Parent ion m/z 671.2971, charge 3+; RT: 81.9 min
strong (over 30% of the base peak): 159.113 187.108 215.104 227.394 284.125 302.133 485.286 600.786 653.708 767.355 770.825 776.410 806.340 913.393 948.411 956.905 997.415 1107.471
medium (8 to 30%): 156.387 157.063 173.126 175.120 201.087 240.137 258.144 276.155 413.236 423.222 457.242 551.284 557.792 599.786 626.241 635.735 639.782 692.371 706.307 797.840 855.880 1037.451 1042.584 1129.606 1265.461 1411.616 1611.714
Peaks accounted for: 276.155 is y(2) +EK; 423.222 is y(3) +F; 551.284 is y(4) +Q; 767.355 is y(6) +SE; 1411.616 is y(12); 706.307 is y(12)++; 770.825 is y(13)++ +E; 806.340 is y(14)++ +A; 855.880 is y(15)++ +V; 913.393 is y(16)++ +D; 956.905 is y(17)++ +S; 187.108 is b(2) +VS; 302.133 is b(3) +D; 997.415 is b(10); 258.144 is y(2)-H2O; 797.840 is y(14)-NH3++; 948.411 is y(17)-NH3++; 284.125 is b(3)-H2O; 159.113 is a(2); 201.087 is int AE; 215.104 is int DV
Possible sequences:
1. VSDVAESTGEFTSEQFEK with a sodium ion in place of a proton (+21.982 Da) (unlocalised): 0.90
Protein match: Stress response regulator gls24 homolog (SPD_1590, A0A0H2ZNN3)
Species: Streptococcus pneumoniae

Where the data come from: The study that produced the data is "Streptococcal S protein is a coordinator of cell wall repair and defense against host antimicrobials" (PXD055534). The sample comes from Streptococcus pneumoniae D39. Conditions of this sample: strain: D39; material: cell lysate; medium: C+Y medium; time: exponential phase (OD600 0.2); extract: GFP-Trap pull-down. The peptides result from digestion with trypsin. Source instrument: Orbitrap Exploris 480.